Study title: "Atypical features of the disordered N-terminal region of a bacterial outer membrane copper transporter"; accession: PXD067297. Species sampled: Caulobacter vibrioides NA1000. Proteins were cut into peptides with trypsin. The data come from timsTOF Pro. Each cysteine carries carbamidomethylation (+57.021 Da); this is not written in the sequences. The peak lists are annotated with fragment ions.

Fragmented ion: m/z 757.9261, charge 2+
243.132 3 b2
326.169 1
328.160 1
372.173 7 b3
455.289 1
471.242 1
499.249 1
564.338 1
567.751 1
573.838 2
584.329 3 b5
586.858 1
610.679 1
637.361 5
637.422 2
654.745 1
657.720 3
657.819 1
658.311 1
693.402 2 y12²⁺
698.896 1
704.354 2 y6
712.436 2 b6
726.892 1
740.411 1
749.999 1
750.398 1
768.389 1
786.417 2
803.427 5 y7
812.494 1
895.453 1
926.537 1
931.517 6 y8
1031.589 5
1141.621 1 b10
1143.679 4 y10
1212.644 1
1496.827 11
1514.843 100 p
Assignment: EIEIVKVNESVQK [almost certain, 99%]
Modified residues: none; Chemical formula: C66H115N17O23; Calculated mass: 1513.8352 Da; Precursor mass error: +1.6 ppm; Share of listed intensity explained: 71%; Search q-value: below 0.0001; Taxon: Caulobacter vibrioides; Measured neutral mass: 1513.838 Da; Order not fixed by the main ion series: I4-V5, N8-S10, V11-K13